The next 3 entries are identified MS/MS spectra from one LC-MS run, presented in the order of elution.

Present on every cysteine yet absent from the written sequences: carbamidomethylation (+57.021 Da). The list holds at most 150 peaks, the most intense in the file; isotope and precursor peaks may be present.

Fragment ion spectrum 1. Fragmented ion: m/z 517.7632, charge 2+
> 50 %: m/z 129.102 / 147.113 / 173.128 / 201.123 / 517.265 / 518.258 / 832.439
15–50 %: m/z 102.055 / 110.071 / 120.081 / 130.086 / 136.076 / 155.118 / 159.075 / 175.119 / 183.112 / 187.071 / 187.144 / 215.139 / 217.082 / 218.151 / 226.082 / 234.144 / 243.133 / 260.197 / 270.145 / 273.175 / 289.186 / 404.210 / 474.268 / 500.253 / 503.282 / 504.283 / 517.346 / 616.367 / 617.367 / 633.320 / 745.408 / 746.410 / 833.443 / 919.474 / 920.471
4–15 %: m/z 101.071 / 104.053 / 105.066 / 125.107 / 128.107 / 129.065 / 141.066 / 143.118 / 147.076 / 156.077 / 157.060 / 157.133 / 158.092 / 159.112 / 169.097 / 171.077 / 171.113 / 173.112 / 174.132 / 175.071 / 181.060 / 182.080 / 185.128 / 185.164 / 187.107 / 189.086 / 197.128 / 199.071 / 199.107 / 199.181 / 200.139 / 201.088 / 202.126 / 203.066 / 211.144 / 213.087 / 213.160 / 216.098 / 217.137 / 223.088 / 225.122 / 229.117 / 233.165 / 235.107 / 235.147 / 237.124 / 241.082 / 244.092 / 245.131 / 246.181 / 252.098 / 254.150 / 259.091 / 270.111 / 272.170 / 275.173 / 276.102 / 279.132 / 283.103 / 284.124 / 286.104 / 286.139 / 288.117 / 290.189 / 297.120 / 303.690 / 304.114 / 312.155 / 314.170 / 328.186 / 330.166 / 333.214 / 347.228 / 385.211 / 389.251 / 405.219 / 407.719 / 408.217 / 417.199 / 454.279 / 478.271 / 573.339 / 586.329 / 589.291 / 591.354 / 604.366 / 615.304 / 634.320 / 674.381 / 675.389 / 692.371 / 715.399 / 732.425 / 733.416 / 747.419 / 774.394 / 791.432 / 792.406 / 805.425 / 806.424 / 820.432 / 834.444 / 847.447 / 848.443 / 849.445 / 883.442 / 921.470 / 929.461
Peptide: ENAELMISK
Match confidence: fairly confident, 90%
Fragment annotation: y(1) (147.113), y(2) (234.144), y(3) (347.228), y(4) (478.271), y(5) (591.354), y(7) (791.432), b(2) (244.092), y(1)-18 (129.102), y(1)-17 (130.086), y(5)-18 (573.339), y(7)-17 (774.394), b(2)-18 (226.082), b(3)-18 (297.120), a(1) (102.055), a(2) (216.098), imm(M) (104.053), y(2) iso1 (235.147)
Probable second peptide in the scan: LSSELVDAAK (2+), giving b(2) (201.123), y(2) (218.151), y(3) (289.186), y(4) (404.210), b(4) (417.199), y(5) (503.282), y(6) (616.367), y(7) (745.408), y(8) (832.439), y(9) (919.474)

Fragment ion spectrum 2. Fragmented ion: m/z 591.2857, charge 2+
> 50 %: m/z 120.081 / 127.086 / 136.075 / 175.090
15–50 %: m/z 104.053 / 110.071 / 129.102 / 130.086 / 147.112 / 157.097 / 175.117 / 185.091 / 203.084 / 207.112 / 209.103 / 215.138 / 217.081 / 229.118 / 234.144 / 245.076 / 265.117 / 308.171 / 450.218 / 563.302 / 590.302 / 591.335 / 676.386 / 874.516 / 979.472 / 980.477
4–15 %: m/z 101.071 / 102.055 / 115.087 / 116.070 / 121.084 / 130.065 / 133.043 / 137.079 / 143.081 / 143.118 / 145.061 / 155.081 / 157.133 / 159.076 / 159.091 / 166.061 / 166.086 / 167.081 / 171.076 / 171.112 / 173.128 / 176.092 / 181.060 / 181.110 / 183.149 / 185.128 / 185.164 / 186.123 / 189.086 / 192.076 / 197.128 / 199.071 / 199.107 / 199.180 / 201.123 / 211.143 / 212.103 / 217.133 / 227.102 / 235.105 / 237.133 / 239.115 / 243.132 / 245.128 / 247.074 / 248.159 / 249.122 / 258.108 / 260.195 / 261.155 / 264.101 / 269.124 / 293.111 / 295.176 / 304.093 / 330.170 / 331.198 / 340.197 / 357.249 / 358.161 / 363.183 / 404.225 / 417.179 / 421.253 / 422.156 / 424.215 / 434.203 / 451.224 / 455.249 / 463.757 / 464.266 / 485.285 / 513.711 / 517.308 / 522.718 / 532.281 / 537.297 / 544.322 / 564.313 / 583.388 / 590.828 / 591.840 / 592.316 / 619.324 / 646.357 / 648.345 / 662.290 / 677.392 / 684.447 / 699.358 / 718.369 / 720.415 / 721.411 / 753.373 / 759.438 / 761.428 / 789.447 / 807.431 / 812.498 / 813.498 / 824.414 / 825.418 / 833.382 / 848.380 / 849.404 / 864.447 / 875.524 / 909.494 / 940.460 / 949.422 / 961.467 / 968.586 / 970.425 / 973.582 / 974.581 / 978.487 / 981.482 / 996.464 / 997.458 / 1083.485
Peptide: AMNGMLLSESK picked at isotope +1
Match confidence: fairly confident, 90%
Fragment annotation: y(1) (147.112), y(2) (234.144), y(3) (363.183), y(4) (450.218), y(5) (563.302), y(6) (676.386), y(7) (807.431), y(8) (864.447), y(9) (978.487), b(2) (203.084), y(1)-18 (129.102), y(1)-17 (130.086), y(8)-17^2+ (424.215), y(9)-17 (961.467), a(2) (175.090), imm(E) (102.055), imm(M) (104.053), a(2) iso1 (176.092), y(4) iso1 (451.224), y(6) iso1 (677.392)

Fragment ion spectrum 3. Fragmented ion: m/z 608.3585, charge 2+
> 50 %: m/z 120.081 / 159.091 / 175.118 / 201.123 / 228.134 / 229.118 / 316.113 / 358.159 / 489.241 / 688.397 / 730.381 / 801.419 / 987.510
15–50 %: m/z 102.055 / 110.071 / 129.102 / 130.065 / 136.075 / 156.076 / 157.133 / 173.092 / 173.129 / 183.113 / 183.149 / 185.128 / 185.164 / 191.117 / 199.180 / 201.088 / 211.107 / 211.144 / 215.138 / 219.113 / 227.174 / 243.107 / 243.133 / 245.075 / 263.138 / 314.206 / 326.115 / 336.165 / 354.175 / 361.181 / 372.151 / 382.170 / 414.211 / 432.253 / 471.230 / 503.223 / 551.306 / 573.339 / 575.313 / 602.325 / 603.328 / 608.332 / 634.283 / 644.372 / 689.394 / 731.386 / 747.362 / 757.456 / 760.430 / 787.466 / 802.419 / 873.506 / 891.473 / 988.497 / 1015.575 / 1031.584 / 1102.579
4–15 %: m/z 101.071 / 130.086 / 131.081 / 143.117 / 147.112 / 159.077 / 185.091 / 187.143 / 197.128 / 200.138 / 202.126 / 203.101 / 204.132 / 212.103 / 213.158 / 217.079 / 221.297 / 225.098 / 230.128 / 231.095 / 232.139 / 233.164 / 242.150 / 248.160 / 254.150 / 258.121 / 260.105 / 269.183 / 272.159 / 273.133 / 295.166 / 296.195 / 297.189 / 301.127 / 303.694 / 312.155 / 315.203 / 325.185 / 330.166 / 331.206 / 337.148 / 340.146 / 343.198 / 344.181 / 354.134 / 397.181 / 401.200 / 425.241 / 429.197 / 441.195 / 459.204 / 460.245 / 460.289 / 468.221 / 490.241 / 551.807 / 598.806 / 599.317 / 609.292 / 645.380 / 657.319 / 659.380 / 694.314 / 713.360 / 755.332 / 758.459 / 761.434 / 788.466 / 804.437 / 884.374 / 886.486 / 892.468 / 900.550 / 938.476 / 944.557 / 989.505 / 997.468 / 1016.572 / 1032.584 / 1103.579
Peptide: LASALTNLGISR
Match confidence: fairly confident, 90%
Fragment annotation: y(1) (175.118), y(4) (432.253), y(6) (659.380), y(7) (760.430), y(8) (873.506), y(9) (944.557), y(10) (1031.584), b(2) (185.128), b(3) (272.159), b(4) (343.198), b(3)-18 (254.150), b(4)-18 (325.185), a(2) (157.133), a(4) (315.203), y(7) iso1 (761.434), y(10) iso1 (1032.584)
Probable second peptide in the scan: LNWAQLGAGER (2+), giving b(2) (228.134), y(3) (361.181), b(3) (414.211), y(5) (489.241), y(6) (602.325), y(7) (730.381), y(8) (801.419)

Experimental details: Species sampled: Arabidopsis thaliana. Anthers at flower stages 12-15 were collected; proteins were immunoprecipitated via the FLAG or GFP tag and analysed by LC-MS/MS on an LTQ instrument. Recorded for this sample: material: anthers; time: flower stage 12-15; genotype: QQS overexpression (35S:QQS-Flag); extract: anti-FLAG immunoprecipitation. Digestion protease: trypsin. Peptides were fragmented with HCD and the spectra were recorded on LTQ.